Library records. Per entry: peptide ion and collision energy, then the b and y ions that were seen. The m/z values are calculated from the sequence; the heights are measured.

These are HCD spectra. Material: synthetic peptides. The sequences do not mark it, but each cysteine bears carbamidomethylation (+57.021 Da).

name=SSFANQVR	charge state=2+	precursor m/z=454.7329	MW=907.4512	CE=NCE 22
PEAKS
175.071,280 b2
175.119,130 y1
274.187,130 y2
322.140,130 b3
367.701,859 y6²⁺
393.177,100 b4
402.246,100 y3
411.217,120 y7²⁺
507.220,20 b5
516.289,619 y4
587.326,999 y5
635.278,20 b6
734.394,719 y6
821.426,40 y7

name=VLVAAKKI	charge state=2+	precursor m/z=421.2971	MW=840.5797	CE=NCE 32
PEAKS
132.102,60 y1
213.160,979 b2
260.197,360 y2
265.687,40 y5²⁺
312.228,70 b3
315.221,230 y6²⁺
371.763,160 y7²⁺
383.265,20 b4
388.292,200 y3
459.329,240 y4
530.366,669 y5
629.434,999 y6
710.492,20 b7
742.519,210 y7

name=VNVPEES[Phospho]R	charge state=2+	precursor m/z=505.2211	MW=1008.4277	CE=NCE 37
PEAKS
175.119,70 y1
214.119,999 b2
313.187,40 b3
342.117,10 y2
349.131,20 y5²⁺
697.255,110 y5

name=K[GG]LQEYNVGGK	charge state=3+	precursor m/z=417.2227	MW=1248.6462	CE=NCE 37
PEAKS
147.113,290 y1
204.134,390 y2
261.156,999 y3
319.169,30 y6²⁺
356.229,230 b2
360.224,380 y4
474.267,260 y5
484.288,210 b3
613.330,90 b4
637.330,120 y6
766.373,80 y7
776.394,30 b5

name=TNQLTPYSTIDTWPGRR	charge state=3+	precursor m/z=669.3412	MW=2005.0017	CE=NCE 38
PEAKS
175.119,500 y1
216.098,430 b2
243.151,70 y4²⁺
344.156,310 b3
386.714,360 y6²⁺
457.241,50 b4
485.294,230 y4
500.770,20 y8²⁺
551.294,70 y9²⁺
594.810,180 y10²⁺
655.341,10 b6
671.374,50 y5
676.341,200 y11²⁺
724.868,999 y12²⁺
772.421,470 y6
775.392,360 y13²⁺
831.934,170 y14²⁺
887.448,220 y7
895.963,90 y15²⁺
1000.532,40 y8
1101.580,20 y9
1188.612,40 y10
1335.643,20 b12
1351.675,40 y11
1448.728,20 y12

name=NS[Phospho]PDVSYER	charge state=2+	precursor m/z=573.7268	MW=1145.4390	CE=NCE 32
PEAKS
175.119,150 y1
282.049,210 b2
304.162,70 y2
433.206,350 y7²⁺
467.225,250 y3
494.128,20 b4
554.257,999 y4
653.325,619 y5
768.352,539 y6
865.405,689 y7

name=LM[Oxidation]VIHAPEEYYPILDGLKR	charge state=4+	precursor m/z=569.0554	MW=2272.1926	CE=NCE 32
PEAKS
175.119,130 y1
237.163,130 y4²⁺
261.127,180 b2
294.677,50 y5²⁺
303.214,50 y2
304.527,30 y8³⁺
305.673,170 b5²⁺
341.191,40 b6²⁺
351.219,130 y6²⁺
360.195,100 b3
407.761,40 y7²⁺
416.298,20 y3
454.239,40 b8²⁺
456.287,729 y8²⁺
473.319,440 y4
518.760,220 b9²⁺
531.615,150 y13³⁺
537.819,140 y9²⁺
555.294,10 y14³⁺
588.346,609 y5
600.292,250 b10²⁺
600.981,40 y15³⁺
610.338,130 b5
619.351,40 y10²⁺
638.676,10 y16³⁺
671.698,30 y17³⁺
681.375,170 b6
681.824,50 b11²⁺
683.872,40 y11²⁺
701.430,999 y6
730.350,10 b12²⁺
748.393,30 y12²⁺
796.920,100 y13²⁺
814.515,200 y7
832.438,30 y14²⁺
907.471,30 b8
911.567,749 y8
1036.513,200 b9
1074.631,60 y9
1199.577,190 b10
1237.694,10 y10
1362.640,40 b11
1366.737,10 y11

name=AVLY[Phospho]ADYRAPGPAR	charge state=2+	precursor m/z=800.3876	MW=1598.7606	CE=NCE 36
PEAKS
171.113,190 b2
175.119,260 y1
284.197,80 b3
343.209,50 y3
362.714,20 y7²⁺
400.230,50 y4
444.246,999 y8²⁺
497.283,350 y5
501.759,110 y9²⁺
527.227,50 b4
537.278,130 y10²⁺
568.320,210 y6
598.264,10 b5
658.793,50 y11²⁺
715.335,80 y12²⁺
724.421,10 y7
764.869,60 y13²⁺
887.485,50 y8
1002.512,30 y9
1032.455,110 b8
1103.492,70 b9
1257.566,40 b11
1316.578,10 y11
1425.656,30 b13

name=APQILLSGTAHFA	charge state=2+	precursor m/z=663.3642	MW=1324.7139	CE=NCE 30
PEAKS
169.097,166 b2
237.123,111 y2
297.156,500 b3
374.182,389 y3
410.240,666 b4
445.219,166 y4
523.324,407 b5
545.306,222 b11²⁺
603.289,333 y6
618.840,130 b12²⁺
627.846,629 y12²⁺
636.408,148 b6
690.321,870 y7
803.405,999 y8
916.489,888 y9
1029.573,462 y10
1157.631,185 y11

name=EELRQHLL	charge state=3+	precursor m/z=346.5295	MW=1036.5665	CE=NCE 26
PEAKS
132.102,150 y1
259.092,90 b2
333.706,240 y5²⁺
397.201,470 b6²⁺
453.743,999 b7²⁺
528.278,100 b4
656.336,230 b5
666.405,230 y5
793.395,250 b6